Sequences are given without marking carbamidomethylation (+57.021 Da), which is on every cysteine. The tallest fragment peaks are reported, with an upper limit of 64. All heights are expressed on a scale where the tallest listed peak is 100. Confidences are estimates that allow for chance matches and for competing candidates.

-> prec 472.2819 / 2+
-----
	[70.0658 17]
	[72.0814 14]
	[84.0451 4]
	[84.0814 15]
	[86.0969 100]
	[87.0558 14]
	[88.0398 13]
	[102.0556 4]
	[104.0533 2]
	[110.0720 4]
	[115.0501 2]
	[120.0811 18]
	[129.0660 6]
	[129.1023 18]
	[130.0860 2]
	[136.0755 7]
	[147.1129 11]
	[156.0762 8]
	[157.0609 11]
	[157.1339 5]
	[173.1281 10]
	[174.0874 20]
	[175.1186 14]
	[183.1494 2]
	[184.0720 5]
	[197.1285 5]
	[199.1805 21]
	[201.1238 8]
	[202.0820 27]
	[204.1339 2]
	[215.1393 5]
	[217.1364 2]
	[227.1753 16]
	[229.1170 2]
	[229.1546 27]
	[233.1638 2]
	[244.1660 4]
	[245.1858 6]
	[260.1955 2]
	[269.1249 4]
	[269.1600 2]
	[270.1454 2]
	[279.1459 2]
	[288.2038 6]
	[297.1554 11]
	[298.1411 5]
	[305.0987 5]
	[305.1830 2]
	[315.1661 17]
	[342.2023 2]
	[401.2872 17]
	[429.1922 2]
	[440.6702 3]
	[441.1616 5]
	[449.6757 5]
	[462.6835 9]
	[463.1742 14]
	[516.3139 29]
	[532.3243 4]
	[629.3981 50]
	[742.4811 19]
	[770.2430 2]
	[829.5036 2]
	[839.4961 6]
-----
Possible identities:
* NSLLDILR (99%)
Molecular formula: C41H74N12O13
Calculated mass: 942.5498 Da
Share of listed intensity explained: 60%
Backbone bonds with an ion: 6 of 7
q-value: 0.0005
Species: Psylliodes chrysocephalus
Precursor neutral mass: 942.549 Da
Order not shown by the fragments: N1-S2
Peaks accounted for: 175.1186 (y1+), 288.2038 (y2+), 401.2872 (y3+), 516.3139 (y4+), 629.3981 (y5+), 742.4811 (y6+), 202.0820 (b2+), 315.1661 (b3+), 184.0720 (b2-H2O+), 297.1554 (b3-H2O+), 298.1411 (b3-NH3+), 87.0558 (a1+), 174.0874 (a2+), 173.1281 (int. SL-CO), 199.1805 (int. LL-CO), 201.1238 (int. SL), 227.1753 (int. LL), 229.1170 (int. LD), 342.2023 (int. LLD), 86.0969 (imm L/I), 88.0398 (imm D)

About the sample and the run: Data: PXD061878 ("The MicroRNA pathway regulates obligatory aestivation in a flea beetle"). The sample originates from Psylliodes chrysocephalus. Protease: trypsin. Acquisition details: instrument Q Exactive, fragmentation HCD.